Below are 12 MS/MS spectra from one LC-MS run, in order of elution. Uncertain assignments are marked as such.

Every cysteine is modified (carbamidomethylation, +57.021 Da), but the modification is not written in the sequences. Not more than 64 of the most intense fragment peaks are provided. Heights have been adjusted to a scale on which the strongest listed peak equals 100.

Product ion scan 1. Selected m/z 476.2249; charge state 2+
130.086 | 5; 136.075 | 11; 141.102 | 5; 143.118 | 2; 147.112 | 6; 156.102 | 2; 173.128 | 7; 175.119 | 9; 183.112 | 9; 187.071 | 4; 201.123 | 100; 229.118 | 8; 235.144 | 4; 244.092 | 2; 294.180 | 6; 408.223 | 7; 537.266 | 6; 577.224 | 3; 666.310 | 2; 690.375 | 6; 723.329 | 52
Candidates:
1. DLGEENFK [probable, 95%]
Chemical formula: C41H62N10O16
Calculated mass: 950.4345 Da
Precursor neutral mass: 950.435 Da
Order not fixed by the main ion series: D1-L2
Fragment annotation:
m/z 130.086: y1-NH3
m/z 147.112: y1
m/z 187.071: int. GE
m/z 201.123: a2
m/z 229.118: b2
m/z 244.092: int. EN
m/z 294.180: y2
m/z 408.223: y3
m/z 537.266: y4
m/z 666.310: y5
m/z 723.329: y6

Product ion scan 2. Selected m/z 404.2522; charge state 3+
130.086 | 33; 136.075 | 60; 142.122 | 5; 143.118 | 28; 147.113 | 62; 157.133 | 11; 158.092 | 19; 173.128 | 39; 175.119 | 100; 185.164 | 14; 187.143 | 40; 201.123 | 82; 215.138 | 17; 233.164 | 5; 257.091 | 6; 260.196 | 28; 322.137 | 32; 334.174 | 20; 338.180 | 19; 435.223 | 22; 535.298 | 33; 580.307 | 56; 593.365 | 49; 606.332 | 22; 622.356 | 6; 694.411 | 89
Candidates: not identified
Precursor neutral mass: 1209.735 Da

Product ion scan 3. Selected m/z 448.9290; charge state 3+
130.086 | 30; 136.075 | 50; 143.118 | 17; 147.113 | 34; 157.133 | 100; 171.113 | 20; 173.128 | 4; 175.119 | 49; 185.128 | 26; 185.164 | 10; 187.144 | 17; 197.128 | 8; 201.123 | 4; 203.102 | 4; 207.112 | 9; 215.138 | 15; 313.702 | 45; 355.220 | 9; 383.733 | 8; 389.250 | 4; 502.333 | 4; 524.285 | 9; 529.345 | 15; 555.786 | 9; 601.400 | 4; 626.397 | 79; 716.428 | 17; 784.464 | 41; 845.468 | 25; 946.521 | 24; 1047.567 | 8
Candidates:
1. ALLTTEDVLNKK [confident, 99%]
Chemical formula: C59H105N15O20
Calculated mass: 1343.7660 Da
Precursor neutral mass: 1343.765 Da
Order not fixed by the main ion series: A1-L2, N10-K11
Fragment annotation:
m/z 130.086: y1-NH3
m/z 147.113: y1
m/z 157.133: a2
m/z 185.128: b2
m/z 187.144: int. LT-CO
m/z 197.128: int. LT-H2O
m/z 203.102: int. TT
m/z 215.138: int. LT
m/z 389.250: y3
m/z 502.333: y4
m/z 524.285: y9^2+
m/z 601.400: y5
m/z 716.428: y6
m/z 845.468: y7
m/z 946.521: y8
m/z 1047.567: y9

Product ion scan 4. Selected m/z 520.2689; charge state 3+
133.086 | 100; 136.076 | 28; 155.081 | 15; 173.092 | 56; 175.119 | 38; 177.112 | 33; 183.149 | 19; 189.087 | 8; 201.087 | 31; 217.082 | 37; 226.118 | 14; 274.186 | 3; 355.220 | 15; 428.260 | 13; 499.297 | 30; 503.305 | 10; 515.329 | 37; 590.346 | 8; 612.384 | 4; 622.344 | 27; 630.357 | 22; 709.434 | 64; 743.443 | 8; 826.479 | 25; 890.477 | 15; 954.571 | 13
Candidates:
1. AEDPQKM[Oxidation]IDQLVR [confident, 99%]
Chemical formula: C65H111N19O23S
Calculated mass: 1557.7821 Da
Precursor neutral mass: 1557.785 Da
Order not fixed by the main ion series: A1-E2, P4-K6, Q10-L11
Fragment annotation:
m/z 173.092: a2
m/z 175.119: y1
m/z 201.087: b2
m/z 274.186: y2
m/z 515.329: y4
m/z 590.346: y10-CH4SO^2+
m/z 622.344: y10^2+
m/z 630.357: y5
m/z 743.443: y6
m/z 826.479: y7-CH4SO
m/z 890.477: y7
m/z 954.571: y8-CH4SO

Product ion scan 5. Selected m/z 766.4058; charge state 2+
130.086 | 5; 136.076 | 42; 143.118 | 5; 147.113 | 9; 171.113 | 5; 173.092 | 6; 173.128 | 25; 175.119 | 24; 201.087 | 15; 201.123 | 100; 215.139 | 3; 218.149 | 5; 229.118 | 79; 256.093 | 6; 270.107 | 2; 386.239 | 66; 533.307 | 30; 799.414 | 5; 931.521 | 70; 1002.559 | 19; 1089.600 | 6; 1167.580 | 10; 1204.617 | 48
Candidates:
1. DLVDSAPSTIFPAAK [confident, 99%]
Chemical formula: C69H110N16O23
Calculated mass: 1530.7930 Da
Precursor neutral mass: 1530.797 Da
Order not fixed by the main ion series: D1-L2, P7-I10, P12-A13
Fragment annotation:
m/z 130.086: y1-NH3
m/z 147.113: y1
m/z 201.123: a2
m/z 215.139: int. TI
m/z 218.149: y2
m/z 229.118: b2
m/z 386.239: y4
m/z 533.307: y5
m/z 931.521: y9
m/z 1002.559: y10
m/z 1089.600: y11
m/z 1204.617: y12

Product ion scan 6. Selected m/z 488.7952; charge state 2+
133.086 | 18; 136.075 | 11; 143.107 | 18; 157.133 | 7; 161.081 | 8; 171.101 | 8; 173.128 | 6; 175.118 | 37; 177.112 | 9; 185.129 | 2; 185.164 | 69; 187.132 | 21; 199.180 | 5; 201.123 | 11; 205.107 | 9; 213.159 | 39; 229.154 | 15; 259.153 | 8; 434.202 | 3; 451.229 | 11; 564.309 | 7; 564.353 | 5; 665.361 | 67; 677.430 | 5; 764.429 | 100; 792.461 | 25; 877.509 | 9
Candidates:
1. VLVTIFER [probable, 95%]
Chemical formula: C46H77N11O12
Calculated mass: 975.5753 Da
Precursor neutral mass: 975.576 Da
Order not fixed by the main ion series: F6-E7
Fragment annotation:
m/z 173.128: int. VT-CO
m/z 175.118: y1
m/z 185.164: a2
m/z 201.123: int. VT
m/z 213.159: b2
m/z 434.202: y3-NH3
m/z 451.229: y3
m/z 564.309: y4
m/z 665.361: y5
m/z 764.429: y6
m/z 877.509: y7

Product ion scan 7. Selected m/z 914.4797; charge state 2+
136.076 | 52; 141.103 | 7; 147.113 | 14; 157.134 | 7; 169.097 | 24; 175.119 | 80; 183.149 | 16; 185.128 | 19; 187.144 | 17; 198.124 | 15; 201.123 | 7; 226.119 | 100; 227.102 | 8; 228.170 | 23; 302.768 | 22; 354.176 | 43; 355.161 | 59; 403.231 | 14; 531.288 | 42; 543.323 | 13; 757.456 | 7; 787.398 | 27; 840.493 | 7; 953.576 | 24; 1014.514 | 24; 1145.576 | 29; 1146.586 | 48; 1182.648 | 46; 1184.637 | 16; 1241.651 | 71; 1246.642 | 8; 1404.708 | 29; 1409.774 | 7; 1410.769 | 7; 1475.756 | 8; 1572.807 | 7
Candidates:
1. AIAPAYGGINLEDISAPR [probable, 90%]
Chemical formula: C81H130N22O26
Calculated mass: 1826.9527 Da
Precursor neutral mass: 1826.945 Da
Order not fixed by the main ion series: A1-I2, G8-I9, N10-L11, E12-D13, I14-P17
Fragment annotation:
m/z 136.076: imm. Y
m/z 157.134: a2
m/z 175.119: y1
m/z 185.128: b2
m/z 228.170: a3
m/z 543.323: y5
m/z 787.398: y7
m/z 1014.514: y9
m/z 1184.637: y11
m/z 1241.651: y12
m/z 1404.708: y13
m/z 1475.756: y14
m/z 1572.807: y15

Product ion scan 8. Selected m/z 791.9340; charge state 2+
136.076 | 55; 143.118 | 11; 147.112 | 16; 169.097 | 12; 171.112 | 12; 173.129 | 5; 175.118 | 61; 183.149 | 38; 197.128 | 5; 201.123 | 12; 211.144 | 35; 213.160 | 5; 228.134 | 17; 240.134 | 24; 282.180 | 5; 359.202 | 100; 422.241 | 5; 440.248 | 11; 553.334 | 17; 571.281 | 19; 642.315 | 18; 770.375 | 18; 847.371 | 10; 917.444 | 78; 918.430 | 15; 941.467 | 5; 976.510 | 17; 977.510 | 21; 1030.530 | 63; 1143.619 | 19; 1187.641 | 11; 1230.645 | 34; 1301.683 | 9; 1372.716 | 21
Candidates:
1. LPAASLLFQAPDPSR [confident, 99%]
Chemical formula: C72H115N19O21
Calculated mass: 1581.8515 Da
Precursor neutral mass: 1581.853 Da
Order not fixed by the main ion series: L1-P2, P11-D12, P13-S14
Fragment annotation:
m/z 169.097: int. PA
m/z 173.129: int. SL-CO
m/z 175.118: y1
m/z 183.149: a2
m/z 201.123: int. SL
m/z 211.144: b2
m/z 240.134: int. PAA
m/z 282.180: b3
m/z 359.202: y3
m/z 422.241: b5-H2O
m/z 440.248: b5
m/z 553.334: b6
m/z 571.281: y5
m/z 642.315: y6
m/z 770.375: y7
m/z 917.444: y8
m/z 1030.530: y9
m/z 1143.619: y10
m/z 1230.645: y11
m/z 1301.683: y12
m/z 1372.716: y13

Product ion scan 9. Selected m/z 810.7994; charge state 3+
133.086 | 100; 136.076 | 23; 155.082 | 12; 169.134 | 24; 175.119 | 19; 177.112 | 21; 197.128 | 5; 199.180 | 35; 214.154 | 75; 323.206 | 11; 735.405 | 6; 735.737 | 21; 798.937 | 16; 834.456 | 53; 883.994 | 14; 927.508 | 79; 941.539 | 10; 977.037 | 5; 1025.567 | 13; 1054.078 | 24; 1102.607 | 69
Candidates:
1. IIPGPVSVAGIDRVDEPVASLLGR [probable, 90%]
Chemical formula: C108H184N30O33
Calculated mass: 2429.3642 Da
Precursor neutral mass: 2429.376 Da
Order not fixed by the main ion series: G10-D15, E16-G23
Fragment annotation:
m/z 155.082: int. PG
m/z 169.134: int. PV-CO
m/z 175.119: y1
m/z 197.128: int. PV
m/z 199.180: a2
m/z 735.405: y22^3+
m/z 798.937: y15^2+
m/z 834.456: y16^2+
m/z 883.994: y17^2+
m/z 927.508: y18^2+
m/z 941.539: y9
m/z 977.037: y19^2+
m/z 1025.567: y20^2+
m/z 1054.078: y21^2+
m/z 1102.607: y22^2+

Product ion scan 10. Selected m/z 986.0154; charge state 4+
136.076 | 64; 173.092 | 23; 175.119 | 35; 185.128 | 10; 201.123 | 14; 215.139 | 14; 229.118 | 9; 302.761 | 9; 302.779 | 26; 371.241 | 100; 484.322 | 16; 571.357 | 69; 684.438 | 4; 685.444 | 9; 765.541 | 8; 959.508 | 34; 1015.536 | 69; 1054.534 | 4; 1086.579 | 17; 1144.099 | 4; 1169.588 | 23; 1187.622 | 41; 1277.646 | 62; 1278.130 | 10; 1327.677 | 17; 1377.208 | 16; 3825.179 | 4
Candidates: no reliable match
Precursor neutral mass: 3940.032 Da

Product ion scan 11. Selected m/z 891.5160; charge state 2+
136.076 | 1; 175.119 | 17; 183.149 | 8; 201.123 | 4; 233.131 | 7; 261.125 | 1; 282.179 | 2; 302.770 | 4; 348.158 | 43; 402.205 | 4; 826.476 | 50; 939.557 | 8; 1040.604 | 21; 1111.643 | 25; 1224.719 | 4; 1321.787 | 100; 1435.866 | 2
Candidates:
1. SLSGGQLQRLALAGALAR [probable, 85%]
Chemical formula: C76H136N26O23
Calculated mass: 1781.0272 Da
Precursor neutral mass: 1781.017 Da
Order not fixed by the main ion series: S1-L2, S3-G5, Q6-L10, A13-A17
Fragment annotation:
m/z 175.119: y1
m/z 201.123: b2
m/z 402.205: b5
m/z 1040.604: b10
m/z 1111.643: b11
m/z 1224.719: b12

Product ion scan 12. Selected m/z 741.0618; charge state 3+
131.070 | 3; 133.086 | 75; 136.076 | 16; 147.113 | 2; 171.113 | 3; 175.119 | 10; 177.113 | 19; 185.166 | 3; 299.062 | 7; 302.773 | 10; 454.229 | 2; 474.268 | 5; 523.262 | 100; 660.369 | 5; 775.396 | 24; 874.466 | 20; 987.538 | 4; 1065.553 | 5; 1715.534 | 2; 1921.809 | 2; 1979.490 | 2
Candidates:
1. IGAETILTNGTYIVDSVIGER [probable, 90%]
Chemical formula: C97H161N25O34
Calculated mass: 2220.1638 Da
Precursor neutral mass: 2220.164 Da
Order not fixed by the main ion series: I1-G2, A3-I13, S16-V17, I18-E20
Fragment annotation:
m/z 136.076: imm. Y
m/z 171.113: b2
m/z 175.119: y1
m/z 454.229: b5-H2O
m/z 474.268: y4
m/z 660.369: y6
m/z 775.396: y7
m/z 874.466: y8

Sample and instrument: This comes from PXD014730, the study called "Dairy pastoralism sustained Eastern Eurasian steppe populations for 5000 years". Sample details: organism: Homo sapiens (ancient); material: dental calculus; extract: demineralized, SP3 protein extraction. The peptides come from proteins digested with trypsin. Run on Q Exactive.